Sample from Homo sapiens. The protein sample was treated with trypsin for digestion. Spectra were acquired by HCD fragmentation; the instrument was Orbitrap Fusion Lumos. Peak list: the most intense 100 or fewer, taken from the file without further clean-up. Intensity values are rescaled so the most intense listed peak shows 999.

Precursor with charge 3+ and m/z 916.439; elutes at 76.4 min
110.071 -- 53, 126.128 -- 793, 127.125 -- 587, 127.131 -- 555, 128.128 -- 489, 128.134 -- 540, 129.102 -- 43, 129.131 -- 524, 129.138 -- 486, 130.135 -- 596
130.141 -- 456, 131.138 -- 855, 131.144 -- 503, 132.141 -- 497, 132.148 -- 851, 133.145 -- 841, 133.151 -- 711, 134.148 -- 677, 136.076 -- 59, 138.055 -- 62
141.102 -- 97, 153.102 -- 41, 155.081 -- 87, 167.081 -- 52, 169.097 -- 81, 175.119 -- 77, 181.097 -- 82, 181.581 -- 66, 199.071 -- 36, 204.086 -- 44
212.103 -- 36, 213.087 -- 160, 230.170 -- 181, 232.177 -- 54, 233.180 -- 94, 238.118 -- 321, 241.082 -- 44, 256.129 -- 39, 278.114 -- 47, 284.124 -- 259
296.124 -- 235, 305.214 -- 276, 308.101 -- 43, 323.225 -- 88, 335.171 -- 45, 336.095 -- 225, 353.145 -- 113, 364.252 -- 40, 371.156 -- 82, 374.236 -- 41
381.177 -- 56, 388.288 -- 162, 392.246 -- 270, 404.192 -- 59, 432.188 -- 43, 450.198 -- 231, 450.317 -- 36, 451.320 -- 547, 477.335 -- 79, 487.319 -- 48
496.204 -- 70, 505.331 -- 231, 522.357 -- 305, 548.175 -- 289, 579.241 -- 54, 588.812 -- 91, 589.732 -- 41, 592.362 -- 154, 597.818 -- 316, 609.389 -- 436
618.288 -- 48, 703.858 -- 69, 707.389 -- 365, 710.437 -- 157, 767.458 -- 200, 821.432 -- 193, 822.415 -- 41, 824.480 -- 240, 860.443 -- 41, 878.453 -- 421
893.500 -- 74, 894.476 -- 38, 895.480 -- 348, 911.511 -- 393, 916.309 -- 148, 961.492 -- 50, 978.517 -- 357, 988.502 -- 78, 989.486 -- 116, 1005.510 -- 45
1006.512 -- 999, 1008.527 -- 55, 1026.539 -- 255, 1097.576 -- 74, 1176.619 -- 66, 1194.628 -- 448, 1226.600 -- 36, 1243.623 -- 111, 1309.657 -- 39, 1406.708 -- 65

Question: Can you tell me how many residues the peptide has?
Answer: 22 residues in total.

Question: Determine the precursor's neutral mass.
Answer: Subtract 1.00728 from the m/z and multiply the result by 3: 2746.295 Da.

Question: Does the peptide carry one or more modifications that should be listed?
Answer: Yes. Present: a TMTpro tag on the N-terminus, phosphorylation on T10 and a TMTpro tag on K22.

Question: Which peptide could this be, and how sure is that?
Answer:
- [+304.2071]-SLSDNGQPGT[+79.9663]PDPADSGGTSAK[+304.2071] (confidence 99%)

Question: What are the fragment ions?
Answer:
ion	m/z
b7	1006.512
reporter	131.138
reporter	132.148
reporter	133.145
reporter	126.128
reporter	133.151
reporter	134.148
reporter	130.135
reporter	127.125
reporter	127.131
y1	451.320
reporter	128.134
reporter	129.131
reporter	131.144
reporter	132.141
reporter	128.128
reporter	129.138
reporter	130.141
y10	1194.628
y3	609.389
b6	878.453
y7	911.511
b4	707.389
a7	978.517
y10²⁺	597.818
y2	522.357
int PGT[+79.9663]PD	548.175
whole tag	305.214
b1	392.246
int DPA	284.124
y8	1026.539
y6	824.480
b2	505.331
int PGT[+79.9663]	336.095
y5	767.458
b5	821.432
int PD	213.087
y4	710.437
b3	592.362
b7-NH3	989.486
b10-H3PO4	1243.623
int PA-CO	141.102
y10-H2O²⁺	588.812
int PG	155.081
int PADS	371.156
int PA	169.097
a2	477.335
b7-H2O	988.502
y7-H2O	893.500
y9	1097.576
int PDPAD	496.204
y12²⁺	703.858
y10-H2O	1176.619
y12	1406.708
int PDPA	381.177
y8-H2O	1008.527
b2-H2O	487.319
b6-H2O	860.443
y15-H3PO4²⁺	822.415
a1	364.252
y11	1309.657